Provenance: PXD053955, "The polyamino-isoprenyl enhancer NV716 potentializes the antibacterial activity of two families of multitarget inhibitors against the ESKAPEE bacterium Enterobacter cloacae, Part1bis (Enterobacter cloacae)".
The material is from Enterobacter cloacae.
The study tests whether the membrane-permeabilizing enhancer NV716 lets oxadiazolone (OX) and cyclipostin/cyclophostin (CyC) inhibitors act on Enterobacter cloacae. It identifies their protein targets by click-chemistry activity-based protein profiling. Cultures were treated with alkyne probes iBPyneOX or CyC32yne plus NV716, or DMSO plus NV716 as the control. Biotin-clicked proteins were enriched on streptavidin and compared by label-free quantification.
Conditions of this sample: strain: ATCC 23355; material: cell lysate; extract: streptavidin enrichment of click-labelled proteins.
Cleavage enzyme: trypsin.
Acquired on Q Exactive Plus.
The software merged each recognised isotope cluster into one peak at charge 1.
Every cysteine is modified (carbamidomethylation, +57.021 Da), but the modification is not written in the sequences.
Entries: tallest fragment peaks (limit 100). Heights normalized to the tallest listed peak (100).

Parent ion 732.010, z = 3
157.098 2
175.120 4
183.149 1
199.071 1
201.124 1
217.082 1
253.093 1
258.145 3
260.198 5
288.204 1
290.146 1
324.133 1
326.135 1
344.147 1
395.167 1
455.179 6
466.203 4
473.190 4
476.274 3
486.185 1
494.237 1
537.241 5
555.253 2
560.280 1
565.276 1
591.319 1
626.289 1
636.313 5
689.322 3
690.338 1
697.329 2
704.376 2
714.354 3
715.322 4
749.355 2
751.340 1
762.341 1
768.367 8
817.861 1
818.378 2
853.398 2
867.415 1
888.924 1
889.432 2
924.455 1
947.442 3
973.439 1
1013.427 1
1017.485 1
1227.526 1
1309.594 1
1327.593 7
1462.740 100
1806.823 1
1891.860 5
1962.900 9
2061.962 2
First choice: GVTPVHFDSTNDGVAAAHDAVN (99%)
Modified residues: none
Molecular formula: C93H140N28O34
Explained intensity: 26%
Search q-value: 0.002
Precursor neutral mass: 2193.008 Da
Residues whose order the peaks leave open: G1-V2, P4-H6, F7-D12
Identified fragments:
b(2)	157.098
b(3)	258.145
internal AHD	324.133
internal AAHD	395.167
y(5)-H2O	537.241
y(5)	555.253
b(6)	591.319
y(6)	626.289
y(7)	697.329
b(15)^2	749.355
y(8)-NH3	751.340
y(8)	768.367
b(18)^2	888.924
b(18)^2+i	889.432
y(10)	924.455
b(20)-NH3^2	973.439
b(13)-H2O	1309.594
b(13)	1327.593
b(19)	1891.860
b(20)	1962.900
b(21)	2061.962